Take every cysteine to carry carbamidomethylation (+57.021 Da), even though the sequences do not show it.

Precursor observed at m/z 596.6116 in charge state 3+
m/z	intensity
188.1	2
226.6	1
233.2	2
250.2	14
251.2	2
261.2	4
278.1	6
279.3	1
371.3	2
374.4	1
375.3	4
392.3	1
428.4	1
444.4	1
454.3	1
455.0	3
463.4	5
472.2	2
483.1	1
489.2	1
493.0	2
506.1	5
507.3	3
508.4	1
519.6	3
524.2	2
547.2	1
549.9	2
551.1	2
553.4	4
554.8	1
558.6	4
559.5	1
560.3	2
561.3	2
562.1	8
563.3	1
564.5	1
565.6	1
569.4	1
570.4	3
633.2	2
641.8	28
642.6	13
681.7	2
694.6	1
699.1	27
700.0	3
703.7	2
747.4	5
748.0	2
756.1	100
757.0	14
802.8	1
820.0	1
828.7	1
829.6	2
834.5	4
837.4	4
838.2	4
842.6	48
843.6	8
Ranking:
1. NYNNPFLNEDDTR[+10.0083]R[+10.0083] | 0.99
Modified residues: a heavy SILAC label on R13 and a heavy SILAC label on R14; Bonds covered: 5 of 13; Protein match: Uncharacterized protein YHR097C (YHR097C, P38809)
Annotated peaks: 250.2 [a2], 261.2 [b2-NH3], 278.1 [b2], 463.4 [y7²⁺], 506.1 [b4], 641.8 [y10²⁺], 699.1 [y11²⁺], 756.1 [y12²⁺], 837.4 [y13²⁺]

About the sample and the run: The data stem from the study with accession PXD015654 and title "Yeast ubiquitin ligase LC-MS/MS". Species: Saccharomyces cerevisiae. The study screens for substrates of the yeast ubiquitin ligase Hrt3 (F-box subunit of the SCF complex) by combining SILAC quantitative proteomics with Hrt3 overexpression and knockout. Light- and heavy-labelled cultures are mixed, and ubiquitin conjugates or total lysates are separated by SDS-PAGE into gel slices for LC-MS/MS. Recorded for this sample: material: cells; medium: synthetic complete medium (SILAC light/heavy); time: early logarithmic phase. Digestion enzyme: trypsin. Fragment spectra were generated by CID and measured on LTQ Orbitrap Velos. Low-resolution MS/MS; allow 0.5 m/z on fragment masses.